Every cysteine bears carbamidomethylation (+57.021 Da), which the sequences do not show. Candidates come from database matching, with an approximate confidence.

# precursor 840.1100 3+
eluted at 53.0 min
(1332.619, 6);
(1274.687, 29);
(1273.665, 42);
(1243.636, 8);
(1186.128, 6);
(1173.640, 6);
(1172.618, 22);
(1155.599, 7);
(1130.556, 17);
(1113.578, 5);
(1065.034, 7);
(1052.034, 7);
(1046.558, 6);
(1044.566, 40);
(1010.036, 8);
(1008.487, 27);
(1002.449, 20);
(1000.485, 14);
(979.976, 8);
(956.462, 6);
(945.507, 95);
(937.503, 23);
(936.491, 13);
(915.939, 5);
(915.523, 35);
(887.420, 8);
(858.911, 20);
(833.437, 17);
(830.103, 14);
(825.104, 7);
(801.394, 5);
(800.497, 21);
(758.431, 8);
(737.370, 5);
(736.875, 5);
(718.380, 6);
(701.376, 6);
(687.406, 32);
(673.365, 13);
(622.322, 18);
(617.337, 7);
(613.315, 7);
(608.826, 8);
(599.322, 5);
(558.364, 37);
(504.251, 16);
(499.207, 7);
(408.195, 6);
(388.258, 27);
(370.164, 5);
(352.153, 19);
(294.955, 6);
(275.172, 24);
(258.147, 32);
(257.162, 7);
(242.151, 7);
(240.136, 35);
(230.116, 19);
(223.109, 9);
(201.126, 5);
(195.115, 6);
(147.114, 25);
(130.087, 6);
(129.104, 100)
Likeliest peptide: (+42.01)-VTEEKPYDKITQEDIEGILQK - 95%; else VTEEK(+42.01)PYDKITQEDIEGILQK - 5%
Localization is not certain.
Intensity explained: 60%
Precursor neutral mass: 2517.308 Da
Order not fixed by the main ion series: V1-K5, P6-I10, G17-I18
Annotation under the best match: 147.114 -> y1 +K | 275.172 -> y2 +Q | 388.258 -> y3 +L | 558.364 -> y5 +GI | 687.406 -> y6 +E | 800.497 -> y7 +I | 915.523 -> y8 +D | 1044.566 -> y9 +E | 1172.618 -> y10 +Q | 1273.665 -> y11 +T | 945.507 -> y16^2 | 129.104 -> y1-18 | 130.087 -> y1-17 | 257.162 -> y2-18 | 258.147 -> y2-17 | 1155.599 -> y10-17 | 936.491 -> y16-18^2 | 1000.485 -> b17-18^2 | 1113.578 -> b19-18^2 | 230.116 -> internal TQ | 242.151 -> internal LQ | 504.251 -> internal KPYD | 617.337 -> internal PYDKI | 718.380 -> internal PYDKIT

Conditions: This one is from Homo sapiens. Protease used: trypsin. Fragmentation used: HCD.